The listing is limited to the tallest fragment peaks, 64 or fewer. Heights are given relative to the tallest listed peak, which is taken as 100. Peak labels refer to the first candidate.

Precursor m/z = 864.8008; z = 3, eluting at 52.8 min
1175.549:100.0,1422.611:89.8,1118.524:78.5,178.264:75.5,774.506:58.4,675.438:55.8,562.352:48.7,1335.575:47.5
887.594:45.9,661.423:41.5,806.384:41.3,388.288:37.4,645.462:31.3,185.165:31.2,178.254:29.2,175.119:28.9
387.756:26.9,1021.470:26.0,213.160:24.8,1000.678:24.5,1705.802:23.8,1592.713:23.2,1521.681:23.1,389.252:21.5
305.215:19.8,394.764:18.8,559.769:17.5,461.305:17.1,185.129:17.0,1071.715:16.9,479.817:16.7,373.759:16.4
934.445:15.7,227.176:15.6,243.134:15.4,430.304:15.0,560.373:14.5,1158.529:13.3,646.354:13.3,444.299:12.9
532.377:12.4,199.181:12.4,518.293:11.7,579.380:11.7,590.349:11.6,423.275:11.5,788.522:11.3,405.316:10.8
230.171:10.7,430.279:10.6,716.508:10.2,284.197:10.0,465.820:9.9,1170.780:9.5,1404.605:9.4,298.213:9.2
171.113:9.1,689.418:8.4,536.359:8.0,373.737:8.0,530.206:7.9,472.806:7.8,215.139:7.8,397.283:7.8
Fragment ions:
mz,ion
175.119,y1 +R
389.252,y3 +TI
518.293,y4 +E
646.354,y5 +Q
806.384,y6 +C(cam)
934.445,y7 +Q
1021.470,y8 +S
1118.524,y9 +P
559.769,y9++
1175.549,y10 +G
1335.575,y11 +C(cam)
1422.611,y12 +S
1521.681,y13 +V
1592.713,y14 +A
1705.802,y15 +I
213.160,b2 +LV
645.462,b3 +K(tmtpro)
774.506,b4 +E
387.756,b4++
887.594,b5 +I
444.299,b5++
1000.678,b6 +I
1071.715,b7 +A
536.359,b7++
1170.780,b8 +V
1158.529,y10-NH3
1404.605,y12-H2O
185.165,a2
171.113,internal-AV
185.129,internal-IA
199.181,internal-II-CO
215.139,internal-TI
227.176,internal-II
243.134,internal-EI
284.197,internal-IAV
298.213,internal-IIA
397.283,internal-IIAV
532.377,internal-VK(tmtpro)
562.352,internal-K(tmtpro)E
661.423,internal-VK(tmtpro)E
675.438,internal-K(tmtpro)EI
788.522,internal-K(tmtpro)EII
305.215,cleaved tag
Top hit: LVK(tmtpro)EIIAVSC(cam)GPSQC(cam)QETIR
Certainty: 0.99
PTMs: a TMTpro tag on K3, carbamidomethylation on C10 and carbamidomethylation on C15
Mass error: +2.7 ppm
Matched intensity: 76%
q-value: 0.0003
Order not fixed by the main ion series: L1-V2, T18-I19

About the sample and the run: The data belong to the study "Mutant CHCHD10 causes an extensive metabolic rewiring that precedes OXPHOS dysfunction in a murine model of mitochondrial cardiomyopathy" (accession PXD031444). Species sampled: Mus musculus. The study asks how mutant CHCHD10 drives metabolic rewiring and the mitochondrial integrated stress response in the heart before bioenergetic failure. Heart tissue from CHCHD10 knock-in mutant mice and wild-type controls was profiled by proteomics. Sample conditions: material: heart. Digest: trypsin. Acquisition: HCD on Orbitrap Fusion Lumos.